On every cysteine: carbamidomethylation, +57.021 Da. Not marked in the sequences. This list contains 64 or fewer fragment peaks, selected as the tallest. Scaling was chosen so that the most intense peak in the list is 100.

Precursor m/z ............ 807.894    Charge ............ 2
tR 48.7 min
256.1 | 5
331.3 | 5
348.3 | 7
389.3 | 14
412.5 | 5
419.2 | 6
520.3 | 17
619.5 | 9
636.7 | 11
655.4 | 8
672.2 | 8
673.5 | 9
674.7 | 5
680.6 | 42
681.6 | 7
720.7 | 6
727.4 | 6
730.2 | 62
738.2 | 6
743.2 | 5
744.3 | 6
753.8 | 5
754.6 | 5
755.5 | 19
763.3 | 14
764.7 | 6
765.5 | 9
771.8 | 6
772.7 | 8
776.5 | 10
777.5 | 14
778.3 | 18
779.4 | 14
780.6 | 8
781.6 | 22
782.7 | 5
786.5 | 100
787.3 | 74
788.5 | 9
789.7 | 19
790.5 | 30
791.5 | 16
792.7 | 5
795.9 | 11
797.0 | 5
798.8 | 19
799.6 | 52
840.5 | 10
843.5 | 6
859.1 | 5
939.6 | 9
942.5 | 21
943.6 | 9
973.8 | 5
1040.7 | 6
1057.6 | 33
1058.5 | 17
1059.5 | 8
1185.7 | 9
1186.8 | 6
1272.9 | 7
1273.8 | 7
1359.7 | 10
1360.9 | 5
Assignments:
mz,ion
331.3,y3-NH3
348.3,y3
419.2,y4
520.3,y5
619.5,y6
655.4,b6-H2O
673.5,b6
680.6,y12++
730.2,y13++
779.4,y7
780.6,y7 isotope
798.8,precursor-H2O++
942.5,y8
943.6,y8 isotope
1057.6,y9
1058.5,y9 isotope
1185.7,y10
1186.8,y10 isotope
1359.7,y12
Peptide matches: {"[Carbamyl]-IVSSKDYCVTANSK": "high"}
Modified residues: carbamylation on the N-terminus
Calculated mass: 1613.7719 Da
From protein: L-lactate dehydrogenase A chain (Ldha, P06151)
Location: 77-90
Species: Mus musculus
Precursor neutral mass: 1613.773 Da

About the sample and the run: The biological material was derived from Mus musculus. Proteomic study of mouse soleus muscle under altered gravity (spaceflight, hypergravity and hindlimb unloading) to find gravity-responsive proteins linked to muscle and bone loss. Muscles from male C57BL/6J mice were analysed against matched controls, and soluble and insoluble protein fractions appear to have been measured separately. Experimental condition: strain: C57BL/6J; material: soleus muscle; treatment: hypergravity. Proteolysis was carried out with trypsin. The peptides were measured on LTQ Orbitrap Elite. Fragment tolerance: 0.5 m/z.